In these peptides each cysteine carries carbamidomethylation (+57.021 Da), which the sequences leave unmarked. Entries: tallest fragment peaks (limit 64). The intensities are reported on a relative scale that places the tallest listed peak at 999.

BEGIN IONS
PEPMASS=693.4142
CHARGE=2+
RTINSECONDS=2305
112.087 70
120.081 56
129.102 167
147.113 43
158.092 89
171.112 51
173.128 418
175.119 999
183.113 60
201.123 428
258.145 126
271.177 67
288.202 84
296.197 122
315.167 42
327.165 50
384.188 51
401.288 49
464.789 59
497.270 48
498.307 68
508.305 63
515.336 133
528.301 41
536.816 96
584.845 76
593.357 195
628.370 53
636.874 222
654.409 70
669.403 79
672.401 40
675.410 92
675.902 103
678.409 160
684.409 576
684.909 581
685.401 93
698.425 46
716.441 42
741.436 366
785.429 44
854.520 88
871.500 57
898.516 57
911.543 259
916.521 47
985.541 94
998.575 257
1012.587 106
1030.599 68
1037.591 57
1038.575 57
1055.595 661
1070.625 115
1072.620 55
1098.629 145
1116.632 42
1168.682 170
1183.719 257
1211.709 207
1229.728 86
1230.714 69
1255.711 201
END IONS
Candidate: LSLGSGISRNLLR
Probability: 99%
Mods: none | Elemental formula: C59H108N20O18 | Calculated mass: 1384.8150 Da | Precursor mass error: -0.9 ppm | Intensity explained: 81% | Cleavages seen: 10 of 12 | Order not fixed by the main ion series: G6-I7, S8-R9
Fragment ions:
* 112.087 = imm(R-NH3)
* 158.092 = y1-NH3
* 171.112 = internal LG
* 173.128 = a2
* 175.119 = y1
* 183.113 = b2-H2O
* 201.123 = b2
* 258.145 = internal SLG
* 271.177 = y2-NH3
* 288.202 = y2
* 296.197 = b3-H2O
* 315.167 = internal LGSG
* 401.288 = y3
* 464.789 = y8++
* 497.270 = b6-H2O
* 498.307 = y4-NH3
* 508.305 = y9++
* 515.336 = y4
* 528.301 = y10-NH3++
* 536.816 = y10++
* 584.845 = y11-NH3++
* 593.357 = y11++
* 628.370 = b7
* 636.874 = y12++
* 654.409 = y5-NH3
* 684.409 = p-H2O++
* 684.909 = p-NH3++
* 741.436 = y6-NH3
* 854.520 = y7-NH3
* 871.500 = b9
* 911.543 = y8-NH3
* 985.541 = b10
* 998.575 = y9-NH3
* 1055.595 = y10-NH3
* 1072.620 = y10
* 1098.629 = b11
* 1168.682 = y11-NH3
* 1183.719 = a12
* 1211.709 = b12
* 1255.711 = y12-NH3

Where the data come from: Experimental condition: run type: standard. The experiment used HCD for fragmentation. Origin: chemical peptide synthesis.